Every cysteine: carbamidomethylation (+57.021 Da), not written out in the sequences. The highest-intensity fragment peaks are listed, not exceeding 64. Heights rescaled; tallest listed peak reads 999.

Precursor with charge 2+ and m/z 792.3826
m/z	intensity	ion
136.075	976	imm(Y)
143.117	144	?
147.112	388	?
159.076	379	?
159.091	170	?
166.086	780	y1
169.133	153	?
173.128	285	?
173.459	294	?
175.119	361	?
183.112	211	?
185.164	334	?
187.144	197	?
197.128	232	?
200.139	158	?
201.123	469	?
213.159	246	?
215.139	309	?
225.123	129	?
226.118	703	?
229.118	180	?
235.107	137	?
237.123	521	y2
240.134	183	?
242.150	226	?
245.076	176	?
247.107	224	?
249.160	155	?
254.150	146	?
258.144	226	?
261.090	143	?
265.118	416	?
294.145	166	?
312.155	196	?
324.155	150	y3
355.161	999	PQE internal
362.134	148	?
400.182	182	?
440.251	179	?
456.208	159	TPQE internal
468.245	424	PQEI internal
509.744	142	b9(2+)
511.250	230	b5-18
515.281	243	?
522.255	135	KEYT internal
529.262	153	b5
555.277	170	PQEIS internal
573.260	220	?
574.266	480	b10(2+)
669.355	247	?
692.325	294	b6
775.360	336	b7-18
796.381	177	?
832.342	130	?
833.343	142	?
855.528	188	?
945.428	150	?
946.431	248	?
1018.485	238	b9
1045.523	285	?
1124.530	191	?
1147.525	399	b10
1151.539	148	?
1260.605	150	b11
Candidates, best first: {"VGDKEYTPQEISAF": "99%"}
Mods: none
Molecular formula: C71H106N16O25
Theoretical neutral mass: 1582.7515 Da
Precursor error: -0.5 ppm
Backbone bonds with an ion: 7 of 13
Specificity: one end was not made by the enzyme
Stretches of unproven order: V1-E5, T7-Q9

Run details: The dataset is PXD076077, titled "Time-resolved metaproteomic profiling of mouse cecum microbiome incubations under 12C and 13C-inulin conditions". The proteins were cleaved with trypsin. Fragmentation by HCD; spectra measured on Orbitrap Fusion.